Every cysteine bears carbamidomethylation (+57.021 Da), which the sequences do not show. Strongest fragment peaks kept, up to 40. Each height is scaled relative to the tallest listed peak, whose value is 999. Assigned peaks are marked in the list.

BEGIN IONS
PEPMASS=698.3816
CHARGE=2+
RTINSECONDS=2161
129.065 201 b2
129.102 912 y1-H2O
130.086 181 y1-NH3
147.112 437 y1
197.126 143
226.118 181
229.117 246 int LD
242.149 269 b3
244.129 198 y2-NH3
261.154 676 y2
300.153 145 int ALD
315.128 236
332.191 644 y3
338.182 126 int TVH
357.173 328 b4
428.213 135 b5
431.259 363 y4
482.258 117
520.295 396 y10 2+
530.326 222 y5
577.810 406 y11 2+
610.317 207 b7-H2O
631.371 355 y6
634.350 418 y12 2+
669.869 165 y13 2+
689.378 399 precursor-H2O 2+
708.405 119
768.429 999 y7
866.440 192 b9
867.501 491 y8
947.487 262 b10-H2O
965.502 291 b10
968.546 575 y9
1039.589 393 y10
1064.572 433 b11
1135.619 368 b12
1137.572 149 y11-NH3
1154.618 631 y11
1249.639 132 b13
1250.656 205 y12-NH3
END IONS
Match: GALDATVHTVVANK
Estimated confidence: 99%
Elemental formula: C60H102N18O20 | Share of listed intensity explained: 94% | Protein: Protein disulfide-isomerase A6 homolog (pdi-6, Q11067) | Taxon: Caenorhabditis elegans | Measured neutral mass: 1394.749 Da

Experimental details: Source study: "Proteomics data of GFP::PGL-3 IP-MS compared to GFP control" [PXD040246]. Material from Caenorhabditis elegans was analysed. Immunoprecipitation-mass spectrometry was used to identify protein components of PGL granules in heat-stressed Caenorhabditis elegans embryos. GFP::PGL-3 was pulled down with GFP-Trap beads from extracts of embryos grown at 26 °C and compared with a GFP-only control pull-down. Sample details: material: embryos; treatment: heat stress (26 °C); extract: GFP-Trap immunoprecipitation. Protease: trypsin. The peptide ions were fragmented by HCD; the mass spectrometer was Orbitrap Exploris 480.